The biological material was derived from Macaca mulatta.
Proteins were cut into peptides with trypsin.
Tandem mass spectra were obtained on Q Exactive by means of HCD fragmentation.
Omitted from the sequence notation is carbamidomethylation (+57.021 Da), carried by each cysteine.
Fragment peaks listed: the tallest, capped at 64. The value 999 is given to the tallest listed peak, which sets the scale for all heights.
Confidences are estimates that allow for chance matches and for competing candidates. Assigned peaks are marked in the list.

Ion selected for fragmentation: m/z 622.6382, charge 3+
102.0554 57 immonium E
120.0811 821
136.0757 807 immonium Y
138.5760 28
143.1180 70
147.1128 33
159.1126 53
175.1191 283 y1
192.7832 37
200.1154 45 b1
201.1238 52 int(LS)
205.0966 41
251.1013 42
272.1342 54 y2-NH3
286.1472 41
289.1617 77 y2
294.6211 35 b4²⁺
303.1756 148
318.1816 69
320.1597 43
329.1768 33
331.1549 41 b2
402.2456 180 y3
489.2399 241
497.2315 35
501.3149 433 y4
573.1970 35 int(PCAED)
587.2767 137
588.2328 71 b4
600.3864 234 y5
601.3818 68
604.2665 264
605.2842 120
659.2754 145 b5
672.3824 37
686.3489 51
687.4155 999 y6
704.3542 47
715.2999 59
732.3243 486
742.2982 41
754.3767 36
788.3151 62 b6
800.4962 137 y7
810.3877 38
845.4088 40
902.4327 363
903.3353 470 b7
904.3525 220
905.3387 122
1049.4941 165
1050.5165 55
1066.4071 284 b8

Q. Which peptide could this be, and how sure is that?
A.
  [+43.0058]-RMPCAEDYLSVVLNR, probable, 85%
  other, unlikely, 15%

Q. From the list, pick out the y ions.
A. y1, y2, y3, y4, y5, y6 and y7.

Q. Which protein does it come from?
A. Albumin (ALB, Q28522), residues 461 to 475; number of other genes with the same peptide: 1.